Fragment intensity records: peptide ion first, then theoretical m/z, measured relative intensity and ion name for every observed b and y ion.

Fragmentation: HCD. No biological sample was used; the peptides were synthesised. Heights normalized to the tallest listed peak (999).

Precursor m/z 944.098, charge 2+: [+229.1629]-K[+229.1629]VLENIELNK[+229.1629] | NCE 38
mz 376.2757, relInt 679, label y1
mz 490.3187, relInt 490, label y2
mz 521.8367, relInt 120, label b5(2+)
mz 578.3787, relInt 70, label b6(2+)
mz 587.4281, relInt 999, label b1
mz 603.4027, relInt 519, label y3
mz 642.9000, relInt 210, label b7(2+)
mz 686.4965, relInt 460, label b2
mz 732.4453, relInt 230, label y4
mz 799.5806, relInt 260, label b3
mz 845.5294, relInt 120, label y5
mz 928.6232, relInt 310, label b4
mz 959.5723, relInt 220, label y6
mz 1042.6661, relInt 519, label b5
mz 1088.6149, relInt 140, label y7
mz 1155.7501, relInt 190, label b6
mz 1201.6990, relInt 200, label y8
mz 1284.7927, relInt 350, label b7
mz 1300.7673, relInt 180, label y9
mz 1397.8768, relInt 170, label b8
mz 1511.9198, relInt 110, label b9

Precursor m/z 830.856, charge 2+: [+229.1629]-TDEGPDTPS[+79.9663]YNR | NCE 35
mz 175.1190, relInt 260, label y1
mz 289.1619, relInt 30, label y2
mz 331.2179, relInt 100, label b1
mz 446.2448, relInt 450, label b2
mz 452.2252, relInt 80, label y3
mz 575.2874, relInt 230, label b3
mz 632.3089, relInt 110, label b4
mz 729.3616, relInt 30, label b5
mz 817.3240, relInt 30, label y6
mz 844.3886, relInt 999, label b6
mz 945.4363, relInt 190, label b7

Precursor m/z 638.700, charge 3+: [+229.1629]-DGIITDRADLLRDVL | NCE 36
mz 132.1019, relInt 100, label y1
mz 231.1703, relInt 40, label y2
mz 345.1971, relInt 180, label b1
mz 346.1973, relInt 20, label y3
mz 402.2186, relInt 90, label b2
mz 500.7849, relInt 190, label b7(2+)
mz 502.2984, relInt 80, label y4
mz 515.3027, relInt 559, label b3
mz 535.8195, relInt 689, label y9(2+)
mz 593.3329, relInt 60, label y10(2+)
mz 593.8169, relInt 999, label b9(2+)
mz 615.3824, relInt 160, label y5
mz 628.3867, relInt 360, label b4
mz 643.8568, relInt 30, label y11(2+)
mz 650.3589, relInt 310, label b10(2+)
mz 700.3988, relInt 40, label y12(2+)
mz 706.9009, relInt 170, label b11(2+)
mz 728.4665, relInt 450, label y6
mz 756.9409, relInt 20, label y13(2+)
mz 785.4516, relInt 280, label y14(2+)
mz 843.4935, relInt 150, label y7
mz 844.4614, relInt 320, label b6
mz 914.5306, relInt 160, label y8

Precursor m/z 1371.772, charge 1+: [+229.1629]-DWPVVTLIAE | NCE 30
mz 345.1971, relInt 200, label b1
mz 531.2765, relInt 490, label b2
mz 628.3292, relInt 90, label b3
mz 727.3976, relInt 500, label b4
mz 826.4661, relInt 749, label b5
mz 841.5029, relInt 80, label y8
mz 927.5137, relInt 559, label b6
mz 1027.5823, relInt 60, label y9
mz 1040.5978, relInt 929, label b7
mz 1153.6819, relInt 999, label b8
mz 1224.7190, relInt 509, label b9

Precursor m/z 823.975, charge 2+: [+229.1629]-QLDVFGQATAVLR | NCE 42
mz 175.1190, relInt 739, label y1
mz 288.2030, relInt 120, label y2
mz 358.2288, relInt 789, label b1
mz 387.2714, relInt 60, label y3
mz 458.3085, relInt 110, label y4
mz 471.3128, relInt 180, label b2
mz 559.3562, relInt 60, label y5
mz 586.3398, relInt 999, label b3
mz 685.4082, relInt 519, label b4
mz 758.4519, relInt 30, label y7
mz 832.4766, relInt 230, label b5
mz 889.4981, relInt 140, label b6
mz 962.5418, relInt 130, label y9
mz 1017.5566, relInt 130, label b7
mz 1061.6102, relInt 340, label y10
mz 1088.5938, relInt 40, label b8
mz 1176.6372, relInt 100, label y11
mz 1189.6415, relInt 20, label b9
mz 1260.6786, relInt 20, label b10
mz 1289.7212, relInt 90, label y12
mz 1472.8311, relInt 30, label b12

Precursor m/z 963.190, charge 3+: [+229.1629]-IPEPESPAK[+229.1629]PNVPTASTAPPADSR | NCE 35
mz 175.1190, relInt 90, label y1
mz 262.1510, relInt 989, label y2
mz 343.2543, relInt 999, label b1
mz 357.1825, relInt 10, label y7(2+)
mz 377.1779, relInt 30, label y3
mz 440.3070, relInt 30, label b2
mz 545.2678, relInt 50, label y5
mz 569.3496, relInt 210, label b3
mz 642.3206, relInt 340, label y6
mz 704.4160, relInt 210, label b9(2+)
mz 713.3577, relInt 90, label y7
mz 795.4450, relInt 60, label b5
mz 809.9639, relInt 140, label b11(2+)
mz 814.4053, relInt 50, label y8
mz 859.4981, relInt 90, label b12(2+)
mz 882.4770, relInt 50, label b6
mz 901.4374, relInt 80, label y9
mz 919.5021, relInt 50, label y16(2+)
mz 958.5483, relInt 10, label b14(2+)
mz 972.4745, relInt 60, label y10
mz 994.0668, relInt 20, label b15(2+)
mz 1003.5471, relInt 90, label y18(2+)
mz 1037.5829, relInt 80, label b16(2+)
mz 1047.0631, relInt 70, label y19(2+)
mz 1050.5669, relInt 70, label b8
mz 1073.5222, relInt 50, label y11
mz 1088.1067, relInt 10, label b17(2+)
mz 1123.6252, relInt 30, label b18(2+)
mz 1160.1107, relInt 150, label y21(2+)
mz 1170.5750, relInt 529, label y12
mz 1224.6321, relInt 20, label y22(2+)
mz 1269.6433, relInt 50, label y13
mz 1273.1584, relInt 160, label y23(2+)
mz 1383.6863, relInt 30, label y14
mz 1407.8248, relInt 30, label b9
mz 1480.7390, relInt 450, label y15

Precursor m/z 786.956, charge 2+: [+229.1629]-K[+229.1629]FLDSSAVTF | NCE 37
mz 166.0863, relInt 80, label y1
mz 267.1339, relInt 150, label y2
mz 525.3234, relInt 240, label b5(2+)
mz 568.8394, relInt 999, label b6(2+)
mz 587.4281, relInt 70, label b1
mz 604.3580, relInt 959, label b7(2+)
mz 653.8922, relInt 230, label b8(2+)
mz 704.4160, relInt 50, label b9(2+)
mz 734.4965, relInt 30, label b2
mz 847.5806, relInt 20, label b3
mz 962.6075, relInt 90, label b4
mz 1049.6395, relInt 40, label b5
mz 1136.6716, relInt 80, label b6
mz 1207.7087, relInt 110, label b7
mz 1306.7771, relInt 30, label b8